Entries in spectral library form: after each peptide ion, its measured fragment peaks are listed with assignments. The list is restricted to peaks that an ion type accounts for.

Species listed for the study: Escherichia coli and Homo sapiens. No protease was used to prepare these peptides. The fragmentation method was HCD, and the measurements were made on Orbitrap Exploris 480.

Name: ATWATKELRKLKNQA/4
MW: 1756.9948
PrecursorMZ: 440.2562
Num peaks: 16
145.097 39 a2
159.092 43 immonium W
173.092 32 b2
359.170 11 b3
467.283 14 y12^3
485.812 15 y8^2
514.303 13 b13^3
529.310 42 y13^3
562.993 30 y14^3
614.381 15 y10^2
655.897 15 y11-H2O^2
656.397 21 y11-NH3^2
664.905 61 y11^2
691.410 11 y12-H2O^2
691.912 35 y12-NH3^2
700.423 100 y12^2
Certainty: near certain

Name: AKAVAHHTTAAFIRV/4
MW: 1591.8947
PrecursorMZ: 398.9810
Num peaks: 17
110.071 26 immonium H
120.081 100 immonium F
200.139 18 b2
253.167 11 b3-H2O
257.162 12 y2-NH3
267.674 17 y4^2
274.187 24 y2
387.272 97 y3
408.728 7 b8^2
450.247 26 b9-H2O^2
485.764 21 b10-H2O^2
494.771 25 b10^2
508.287 7 y9^2
530.290 14 b11^2
534.341 96 y4
578.346 7 b6
605.378 34 y5
Certainty: near certain